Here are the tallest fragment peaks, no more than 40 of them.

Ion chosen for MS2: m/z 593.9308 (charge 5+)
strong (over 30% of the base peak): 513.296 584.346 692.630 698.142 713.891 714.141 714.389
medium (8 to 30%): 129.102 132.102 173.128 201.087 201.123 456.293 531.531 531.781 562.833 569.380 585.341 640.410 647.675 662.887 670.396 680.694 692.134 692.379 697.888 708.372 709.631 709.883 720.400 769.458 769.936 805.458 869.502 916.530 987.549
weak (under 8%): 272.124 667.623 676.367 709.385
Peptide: ISVREPM(ox)QTGIKAVDSLVPIGRGQREL (90%)
Mods: oxidation on M7; Chemical formula: C127H221N39O40S; Calculated mass: 2964.6179 Da; Precursor mass error: -0.1 ppm; Share of listed intensity explained: 43%; Cleavages seen: 12 of 26; Protein: ATP synthase F(1) complex subunit alpha, mitochondrial (ATP5F1A, P25705); Residues: 183-209; Measured neutral mass: 2964.618 Da
Annotated peaks: y1 = 132.102, y9²⁺ = 513.296, y10²⁺ = 562.833, y12²⁺ = 662.887, y13²⁺ = 720.400, y14²⁺ = 769.936, y15²⁺ = 805.458, y16²⁺ = 869.502, y19³⁺ = 670.396, b2 = 201.123, b4 = 456.293, b5 = 585.341, b13²⁺ = 714.389, a2 = 173.128

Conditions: The sample was sourced from Homo sapiens. Fragmentation used: HCD.